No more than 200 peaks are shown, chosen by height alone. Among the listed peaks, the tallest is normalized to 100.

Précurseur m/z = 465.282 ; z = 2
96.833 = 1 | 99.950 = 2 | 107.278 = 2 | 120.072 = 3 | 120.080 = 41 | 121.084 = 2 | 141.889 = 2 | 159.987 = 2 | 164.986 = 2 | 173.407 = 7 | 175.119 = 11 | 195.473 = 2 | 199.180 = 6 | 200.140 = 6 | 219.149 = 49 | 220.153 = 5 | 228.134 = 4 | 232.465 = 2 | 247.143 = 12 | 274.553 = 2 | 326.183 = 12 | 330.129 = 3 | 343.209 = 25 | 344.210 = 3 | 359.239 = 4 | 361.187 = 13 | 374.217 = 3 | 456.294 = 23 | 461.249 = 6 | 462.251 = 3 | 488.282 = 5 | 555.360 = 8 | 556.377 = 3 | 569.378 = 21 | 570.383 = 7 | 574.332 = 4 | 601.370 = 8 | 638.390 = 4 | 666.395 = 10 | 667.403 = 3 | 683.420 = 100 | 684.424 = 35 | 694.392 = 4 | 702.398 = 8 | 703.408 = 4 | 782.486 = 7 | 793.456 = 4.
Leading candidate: FVNLLPAR 0.99
Theoretical neutral mass: 928.5494 Da | Matched intensity: 79% | Protein match: Competence protein A (FEAC_24820, A0A0D8FS67) | Protein positions: 355-362
Marked peaks: y1+ at 175.119 | y3+ at 343.209 | y4+ at 456.294 | y5+ at 569.378 | y6+ at 683.420 | y7+ at 782.486 | b2+ at 247.143 | b3+ at 361.187 | y3-NH3+ at 326.183 | b6-H2O+ at 666.395 | a2+ at 219.149 | internal NL-CO at 200.140 | internal NL at 228.134 | Imm-F at 120.080 | Imm-F M+1 at 121.084 | a2+ M+1 at 220.153 | y3+ M+1 at 344.210 | y5+ M+1 at 570.383 | b6-H2O+ M+1 at 667.403 | y6+ M+1 at 684.424

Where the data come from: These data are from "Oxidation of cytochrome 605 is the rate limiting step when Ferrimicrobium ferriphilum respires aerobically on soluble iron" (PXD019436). Origin (species): Ferrimicrobium acidiphilum DSM 19497. Digest: trypsin. Data were collected with HCD fragmentation on Orbitrap Fusion.